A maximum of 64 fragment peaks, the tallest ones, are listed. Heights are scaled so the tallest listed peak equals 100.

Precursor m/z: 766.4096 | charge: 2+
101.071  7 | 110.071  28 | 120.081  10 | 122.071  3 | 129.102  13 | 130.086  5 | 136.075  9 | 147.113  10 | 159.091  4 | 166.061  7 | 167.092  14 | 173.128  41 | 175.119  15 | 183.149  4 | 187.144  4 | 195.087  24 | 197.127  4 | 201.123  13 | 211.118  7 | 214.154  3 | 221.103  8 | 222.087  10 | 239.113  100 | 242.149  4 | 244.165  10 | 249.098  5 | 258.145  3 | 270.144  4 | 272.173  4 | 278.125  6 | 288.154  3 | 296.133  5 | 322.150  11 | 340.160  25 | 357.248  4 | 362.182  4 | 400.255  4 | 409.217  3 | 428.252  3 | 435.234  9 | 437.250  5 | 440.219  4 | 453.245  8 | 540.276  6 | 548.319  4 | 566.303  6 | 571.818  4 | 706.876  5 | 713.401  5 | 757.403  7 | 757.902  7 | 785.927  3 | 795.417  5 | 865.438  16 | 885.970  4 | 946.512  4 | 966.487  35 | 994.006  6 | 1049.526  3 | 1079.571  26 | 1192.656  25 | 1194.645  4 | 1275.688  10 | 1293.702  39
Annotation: 175.119: y(1)+ +R; 437.250: y(3)+ +YV; 865.438: y(7)+; 966.487: y(8)+ +T; 1079.571: y(9)+ +I; 1192.656: y(10)+ +L; 1293.702: y(11)+ +T; 239.113: b(2)+ +TH; 340.160: b(3)+ +T; 453.245: b(4)+ +L; 1275.688: y(11)-H2O+; 706.876: y(12)-H2O++; 221.103: b(2)-H2O+; 322.150: b(3)-H2O+; 435.234: b(4)-H2O+; 548.319: b(5)-H2O+; 211.118: a(2)+; 757.403: parent-H2O++; 757.902: parent-NH3++; 110.071: immonium H; 136.075: immonium Y
Best hit: THTLITGLEEYVR
Est. probability: 99%
Alternatives: none
Modified residues: none
Formula: C68H110N18O22
Calculated monoisotopic mass: 1530.8042 Da
Precursor error: +0.3 ppm
Matched intensity: 58%
Source protein: Large proline-rich protein BAG6 (BAG6, P46379)
Location: 808-820

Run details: The sample was prepared from Homo sapiens. Recorded for this sample: run type: fraction series; strain: HCCLM3; material: cells; health: hepatocellular carcinoma; method: Q Exactive, data-dependent LC-MS/MS. Fragmented by HCD.